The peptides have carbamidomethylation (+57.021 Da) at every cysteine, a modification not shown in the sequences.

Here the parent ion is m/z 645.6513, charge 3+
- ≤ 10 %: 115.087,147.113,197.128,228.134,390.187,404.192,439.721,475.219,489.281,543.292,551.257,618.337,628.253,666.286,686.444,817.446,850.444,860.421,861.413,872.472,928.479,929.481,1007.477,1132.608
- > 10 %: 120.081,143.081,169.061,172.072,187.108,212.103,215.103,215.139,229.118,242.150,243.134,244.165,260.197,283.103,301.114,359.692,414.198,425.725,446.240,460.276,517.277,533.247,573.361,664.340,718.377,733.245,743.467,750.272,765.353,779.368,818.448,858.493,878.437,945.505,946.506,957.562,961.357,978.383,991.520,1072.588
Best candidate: M(ox)DNSR(cit)ELDVDGIIAEIK
Confidence in the match: uncertain
Not ruled out: M(ox)DN(deam)SRELDVDGIIAEIK - outside chance
From protein: Keratin, type II cuticular Hb2 (KRT82, Q9NSB4)
Fragment annotation, assuming the first:
147.113 y(1)
260.197 y(2)
460.276 y(4)
573.361 y(5)
686.444 y(6)
733.245 b(6)-NH3
743.467 y(7)
750.272 b(6)
858.493 y(8)
957.562 y(9)
961.357 b(8)-NH3
978.383 b(8)
1072.588 y(10)

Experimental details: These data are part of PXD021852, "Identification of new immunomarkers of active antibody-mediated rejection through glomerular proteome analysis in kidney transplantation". organism=Homo sapiens. Fifty glomerular sections laser-microdissected from FFPE biopsies; formalin cross-link reversal, short SDS-PAGE, in-gel trypsin digestion; nanoLC C18 50 cm, 55 min gradient, Orbitrap Fusion Lumos positive DDA HCD; Mascot search, label-free XIC quantification. Sample details: material: laser-microdissected glomeruli from FFPE kidney allograft biopsy. Digestion protease: trypsin. Instrument | Orbitrap Fusion Lumos.